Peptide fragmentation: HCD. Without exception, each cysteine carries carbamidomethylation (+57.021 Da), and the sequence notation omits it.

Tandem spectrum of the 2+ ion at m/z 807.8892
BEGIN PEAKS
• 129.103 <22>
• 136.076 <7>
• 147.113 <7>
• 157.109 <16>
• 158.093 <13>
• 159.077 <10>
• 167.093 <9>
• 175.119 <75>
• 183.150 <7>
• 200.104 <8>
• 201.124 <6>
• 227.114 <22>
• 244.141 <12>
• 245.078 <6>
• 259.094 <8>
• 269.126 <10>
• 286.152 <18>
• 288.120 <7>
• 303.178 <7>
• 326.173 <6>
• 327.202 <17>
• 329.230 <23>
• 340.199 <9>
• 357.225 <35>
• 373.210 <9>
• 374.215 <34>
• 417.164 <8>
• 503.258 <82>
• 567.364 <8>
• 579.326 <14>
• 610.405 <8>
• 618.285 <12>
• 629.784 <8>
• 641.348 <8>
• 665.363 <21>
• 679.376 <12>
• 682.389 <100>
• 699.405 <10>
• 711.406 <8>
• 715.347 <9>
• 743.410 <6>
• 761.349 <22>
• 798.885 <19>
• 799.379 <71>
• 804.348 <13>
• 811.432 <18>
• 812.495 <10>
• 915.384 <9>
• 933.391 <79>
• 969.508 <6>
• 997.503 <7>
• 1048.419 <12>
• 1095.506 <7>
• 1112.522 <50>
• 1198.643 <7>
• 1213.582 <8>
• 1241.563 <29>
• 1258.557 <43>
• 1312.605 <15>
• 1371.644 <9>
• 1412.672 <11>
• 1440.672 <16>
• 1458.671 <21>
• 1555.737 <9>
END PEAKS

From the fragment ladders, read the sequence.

The 2+ precursor at m/z 807.8892 corresponds to a neutral mass of 1613.764 Da.

Here is the y series, read from the C-terminus and starting from water plus a proton (19.018):
y1 175.119: +156.101 = R
y2 303.178: +128.059 = Q
y3 374.215: +71.037 = A
y4 503.258: +129.043 = E
y5 618.285: +115.027 = D
y 804.348: +186.063 = a gap consistent with W, or A + D, or E + G
y 933.391: +129.043 = E
y 1048.419: +115.028 = D
y 1258.557: +210.138 = a gap consistent with L/I + P
y 1371.644: +113.087 = L/I
y 1458.671: +87.027 = S
Remainder from the last y ion to MH+: 156.10 = R

b ladder from the N-terminus, baseline proton = 1.007:
b2 244.141: +243.134 = a gap consistent with D + K, or R + S
b3 357.225: +113.084 = L/I
b5 567.364: +210.139 = a gap consistent with L/I + P
b6 682.389: +115.025 = D
b7 811.432: +129.043 = E
b 997.503: +186.071 = a gap consistent with W, or A + D, or E + G
b 1112.522: +115.019 = D
b 1241.563: +129.041 = E
b 1312.605: +71.042 = A
b 1440.672: +128.067 = Q
The whole peptide (MH+ - H2O) lies 156.09 above the last b ion, matching R

Result: RSL<210.139>DE<186.071>DEAQR, incomplete where a mass is shown. L is written for L/I.

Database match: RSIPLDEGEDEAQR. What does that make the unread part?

210.139 = PL (calculated 210.137)
186.071 = GE (calculated 186.064)
Calculated mass 1613.765 Da; observed 1613.764 Da.

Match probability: 99%
Marked peaks: y1 at 175.119 | y2 at 303.178 | y3 at 374.215 | y4 at 503.258 | y5 at 618.285 | y7 at 804.348 | y8 at 933.391 | y9 at 1048.419 | y11 at 1258.557 | y11^2 at 629.784 | y12 at 1371.644 | y13 at 1458.671 | b2 at 244.141 | b3 at 357.225 | b5 at 567.364 | b6 at 682.389 | b7 at 811.432 | b9 at 997.503 | b10 at 1112.522 | b11 at 1241.563 | b12 at 1312.605 | b13 at 1440.672 | y1-H2O at 157.109 | y1-NH3 at 158.093 | y2-NH3 at 286.152 | y8-H2O at 915.384 | b2-NH3 at 227.114 | b3-NH3 at 340.199 | b6-NH3 at 665.363 | b10-NH3 at 1095.506 | a3 at 329.230 | a9 at 969.508 | a13 at 1412.672 | precursor-H2O^2 at 798.885 | precursor-NH3^2 at 799.379 | internal-AQ at 200.104 | internal-SI at 201.124 | internal-DE at 245.078 | internal-PLD at 326.173